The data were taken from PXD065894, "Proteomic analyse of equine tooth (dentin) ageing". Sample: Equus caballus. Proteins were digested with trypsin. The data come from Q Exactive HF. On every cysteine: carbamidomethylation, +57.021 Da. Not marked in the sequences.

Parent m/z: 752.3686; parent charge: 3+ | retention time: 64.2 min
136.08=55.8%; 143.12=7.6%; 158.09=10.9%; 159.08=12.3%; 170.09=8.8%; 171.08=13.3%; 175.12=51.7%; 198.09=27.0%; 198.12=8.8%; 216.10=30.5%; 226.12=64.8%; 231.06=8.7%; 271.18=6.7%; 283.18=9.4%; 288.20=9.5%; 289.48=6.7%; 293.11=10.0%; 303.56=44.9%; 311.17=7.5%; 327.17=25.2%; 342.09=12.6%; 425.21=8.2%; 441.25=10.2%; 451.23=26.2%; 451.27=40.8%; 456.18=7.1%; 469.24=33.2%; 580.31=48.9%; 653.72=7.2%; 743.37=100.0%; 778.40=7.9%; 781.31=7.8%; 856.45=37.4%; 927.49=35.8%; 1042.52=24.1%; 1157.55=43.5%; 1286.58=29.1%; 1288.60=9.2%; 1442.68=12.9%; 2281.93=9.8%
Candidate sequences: {"GGTLGTPQTGVEN(+0.98)DALYEYLR": 0.99}
Modifications: deamidation on N13 | Calculated mass: 2254.0754 Da | Mass error: +3.8 ppm | Bonds covered: 12 of 20 | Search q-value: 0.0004 | Protein: C-type lectin domain family 3 member B (CLEC3B, A0A3Q2GT53) | Protein positions: 102-122 | Species: Equus caballus | Residues whose order the peaks leave open: G1-T3, L4-T9, G10-V11
Matched peaks:
* 743.37 = y5
* 226.12 = int(PQ)
* 136.08 = imm(Y)
* 175.12 = y1
* 580.31 = y4
* 1157.55 = y9
* 451.27 = y3
* 856.45 = y6
* 927.49 = y7
* 469.24 = b6-H2O
* 216.10 = b3
* 1286.58 = y10
* 198.09 = b3-H2O
* 327.17 = int(TPQ)
* 1042.52 = y8
* 1442.68 = y12
* 159.08 = int(GT)
* 158.09 = y1-NH3
* 293.11 = int(YE)
* 288.20 = y2
* 198.12 = int(PQ-CO)
* 231.06 = int(N(+0.98)D)
* 311.17 = b4-H2O
* 456.18 = int(YEY)
* 271.18 = y2-NH3